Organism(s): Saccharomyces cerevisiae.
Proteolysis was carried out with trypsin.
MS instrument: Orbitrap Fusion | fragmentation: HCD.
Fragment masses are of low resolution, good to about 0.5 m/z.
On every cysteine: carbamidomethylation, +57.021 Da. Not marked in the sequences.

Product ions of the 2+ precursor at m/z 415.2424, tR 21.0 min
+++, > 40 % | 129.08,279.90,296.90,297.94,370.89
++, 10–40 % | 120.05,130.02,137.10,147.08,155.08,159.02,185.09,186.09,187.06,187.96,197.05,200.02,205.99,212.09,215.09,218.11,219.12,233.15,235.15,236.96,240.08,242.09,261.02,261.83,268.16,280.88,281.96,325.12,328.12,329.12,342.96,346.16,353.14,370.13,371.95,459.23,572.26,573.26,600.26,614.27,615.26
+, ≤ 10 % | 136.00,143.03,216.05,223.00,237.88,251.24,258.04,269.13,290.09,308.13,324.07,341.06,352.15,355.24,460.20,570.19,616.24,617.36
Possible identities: {"EQILQAK": 0.65, "EQLLQAK": 0.35}
Leucine and isoleucine cannot be told apart here.
What each peak is under the best match:
129.08	y1-H2O+
459.23	y4+
572.26	y5+
147.08	y1+
329.12	y3-NH3+
240.08	b2-H2O+
218.11	y2+
346.16	y3+
328.12	y3-H2O+
353.14	b3-H2O+
573.26	y5+ iso1
460.20	y4+ iso1
258.04	b2+